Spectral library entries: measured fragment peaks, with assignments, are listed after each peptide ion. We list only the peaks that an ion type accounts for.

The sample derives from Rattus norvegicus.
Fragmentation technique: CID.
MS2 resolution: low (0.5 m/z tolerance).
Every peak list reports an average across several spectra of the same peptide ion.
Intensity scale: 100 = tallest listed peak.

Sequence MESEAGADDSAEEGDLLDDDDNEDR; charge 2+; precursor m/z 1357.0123
533.30|18.3 [y4]
648.30|16.6 [y5 or a7]
745.30|5.7 [y6-H2O]
763.30|27.4 [y6 or a8]
773.10|7.7 [b8-H2O]
791.00|8.1 [b8]
878.20|53.0 [y7]
879.30|15.6 [y7 13C]
906.20|16.3 [b9]
993.30|100.0 [b10 or y8]
1046.20|12.9 [b11-H2O]
1064.20|7.1 [b11]
1083.50|11.1 [y20²⁺]
1106.40|72.5 [y9]
1109.90|8.0 [y21-H2O²⁺]
1118.90|22.4 [y21²⁺]
1175.20|9.0 [b12-H2O]
1193.20|18.0 [b12]
1194.20|7.9 [b12 13C]
1202.50|7.5 [y10-NH3]
1219.40|51.0 [y10]
1220.50|25.7 [y10 13C]
1227.00|33.1 [y23²⁺]
1304.30|16.8 [b13-H2O]
1305.30|7.6 [b13-H2O 13C]
1334.60|19.5 [y11]
1391.40|36.4 [y12]
1476.30|7.0 [b15-H2O]
1477.40|7.9 [b15-NH3]
1502.40|13.4 [y13-H2O]
1520.40|41.9 [y13]
1521.50|21.9 [y13 13C]
1589.40|23.7 [b16-H2O]
1590.30|10.1 [b16-H2O 13C]
1632.50|12.7 [y14-NH3]
1649.50|33.4 [y14]
1650.40|25.0 [y14 13C]
1720.30|50.9 [y15]
1721.40|28.2 [y15 13C]
1905.50|8.2 [y17-NH3]
1922.70|19.6 [y17]
1923.60|22.0 [y17 13C]
Reliability: 0.99

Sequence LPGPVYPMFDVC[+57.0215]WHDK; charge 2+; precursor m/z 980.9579
399.30|3.9 [y3]
464.30|5.1 [b5]
585.40|5.0 [y4]
599.40|8.4 [a6]
609.40|3.5 [b6-H2O]
627.40|20.8 [b6]
628.40|6.5 [b6 13C]
745.40|8.8 [y5]
746.40|3.2 [y5 13C]
749.70|19.9 [y11²⁺]
826.30|2.7 [y6-H2O]
844.40|33.6 [y6]
845.50|14.0 [y6 13C]
847.70|33.8 [y13²⁺]
850.40|8.4 [b14²⁺]
855.50|3.4 [b8]
876.20|59.9 [y14²⁺]
908.20|59.4 [b15²⁺]
924.70|43.5 [y15²⁺]
959.40|11.8 [y7]
960.40|6.9 [y7 13C]
971.90|36.5 [p-H2O²⁺]
1106.40|7.3 [y8]
1107.50|4.1 [y8 13C]
1117.50|19.9 [b10]
1118.60|11.8 [b10 13C]
1216.60|4.6 [b11]
1217.60|2.9 [b11 13C]
1237.60|4.2 [y9]
1316.50|5.6 [y10-H2O]
1334.60|100.0 [y10]
1335.60|66.2 [y10 13C]
1376.50|3.7 [b12]
1377.50|3.0 [b12 13C]
1497.60|20.0 [y11]
1498.70|15.8 [y11 13C]
1562.60|6.3 [b13]
1563.70|4.9 [b13 13C]
1750.80|7.5 [y14]
1751.80|6.8 [y14 13C]
Reliability: 0.99

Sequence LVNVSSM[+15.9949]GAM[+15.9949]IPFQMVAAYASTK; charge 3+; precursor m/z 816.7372
335.30|16.9 [y3]
406.10|14.3 [y4]
568.60|7.6 [b11²⁺]
569.40|44.4 [y5]
640.30|29.1 [y6]
657.60|100.0 [y12²⁺]
711.50|50.3 [y7]
754.50|25.8 [b14²⁺]
851.50|16.8 [y16²⁺]
904.90|35.6 [b17²⁺]
940.40|93.1 [b18²⁺]
1012.00|15.9 [y19²⁺]
1022.20|86.0 [b19²⁺]
1057.60|77.6 [b20²⁺]
1100.90|32.6 [b21²⁺]
1313.70|25.6 [y12]
1314.50|17.4 [y12 13C]
Reliability: 0.99

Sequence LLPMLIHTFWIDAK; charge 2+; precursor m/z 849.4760
455.30|3.9 [b4]
568.30|6.3 [b5]
632.30|4.4 [y5]
633.40|2.0 [y5 13C]
681.40|7.1 [b6]
682.50|2.5 [b6 13C]
727.70|22.5 [y12-H2O²⁺ or y12-NH3²⁺]
736.70|100.0 [y12²⁺]
818.40|6.7 [b7]
819.50|3.9 [b7 13C]
840.40|12.2 [p-H2O²⁺]
880.50|8.2 [y7]
881.40|4.2 [y7 13C]
919.60|2.7 [b8]
999.50|4.3 [y8-H2O]
1017.50|22.3 [y8]
1018.50|10.9 [y8 13C]
1066.50|2.8 [b9]
1067.60|2.4 [b9 13C]
1130.50|12.5 [y9]
1131.60|6.4 [y9 13C]
1243.70|3.8 [y10]
1244.70|2.5 [y10 13C]
1252.60|5.8 [b10]
1253.70|3.1 [b10 13C]
1365.70|4.4 [b11]
1366.60|3.5 [b11 13C]
1480.60|10.8 [b12]
Reliability: 0.99

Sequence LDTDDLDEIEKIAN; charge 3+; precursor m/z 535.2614
204.00|4.9 [y2]
344.20|14.3 [y6²⁺]
408.80|4.0 [y7²⁺]
445.30|13.7 [y4 or b4]
459.20|4.8 [b8²⁺]
466.60|10.6 [y8²⁺]
506.60|13.3 [b9-H2O²⁺]
515.90|35.7 [b9²⁺]
522.70|14.4 [y9²⁺]
560.40|8.3 [b5]
574.40|67.0 [y5]
575.40|13.4 [y5 13C]
655.30|2.3 [b6-H2O]
673.20|12.9 [b6]
679.60|9.6 [y12-H2O²⁺]
687.20|24.8 [y6]
688.50|8.8 [y12²⁺]
701.10|29.1 [b12²⁺]
727.30|21.6 [b13-H2O²⁺]
736.30|100.0 [b13²⁺]
788.30|7.5 [b7]
789.30|2.5 [b7 13C]
917.30|55.0 [b8]
918.30|9.3 [b8 13C]
Reliability: 0.99